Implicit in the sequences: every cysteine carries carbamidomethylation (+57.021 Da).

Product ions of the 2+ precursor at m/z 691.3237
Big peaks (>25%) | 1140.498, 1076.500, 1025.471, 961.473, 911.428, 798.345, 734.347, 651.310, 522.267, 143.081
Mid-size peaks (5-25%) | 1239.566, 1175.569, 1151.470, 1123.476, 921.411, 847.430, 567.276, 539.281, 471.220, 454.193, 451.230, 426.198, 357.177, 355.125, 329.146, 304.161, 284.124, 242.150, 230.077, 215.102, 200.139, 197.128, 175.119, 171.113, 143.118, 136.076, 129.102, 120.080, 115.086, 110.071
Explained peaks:
* 175.119 = y1
* 304.161 = y2
* 451.230 = y3
* 522.267 = y4
* 651.310 = y5
* 798.345 = y6
* 911.428 = y7
* 1025.471 = y8
* 1140.498 = y9
* 1239.566 = y10
* 143.081 = b2
* 242.150 = b3
* 357.177 = b4
* 471.220 = b5
* 734.347 = y6-CH4SO
* 847.430 = y7-CH4SO
* 961.473 = y8-CH4SO
* 1076.500 = y9-CH4SO
* 1123.476 = y9-NH3
* 1175.569 = y10-CH4SO
* 454.193 = b5-NH3
* 567.276 = b6-NH3
* 115.086 = a2
* 143.118 = AV-CO internal
* 171.113 = AV internal
* 215.102 = VS(fo) internal
* 230.077 = S(fo)N internal
* 329.146 = VS(fo)N internal
* 120.080 = Imm-F
Call: AAVS(fo)NIM(ox)EAFER (0.90)
Modified residues: formylation on S4 and oxidation on M7; Formula: C58H92N16O21S; Theoretical neutral mass: 1380.6344 Da; Precursor mass error: -1.1 ppm; Explained intensity: 88%; Bond coverage: 10 of 11; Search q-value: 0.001; Observed mass: 1380.633 Da

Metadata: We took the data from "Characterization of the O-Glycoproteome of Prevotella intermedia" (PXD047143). The sample was obtained from Prevotella intermedia ATCC 25611 = DSM 20706. The sample: strain: ATCC 25611. Cleaved with trypsin. Instrument of acquisition: Orbitrap Fusion Lumos.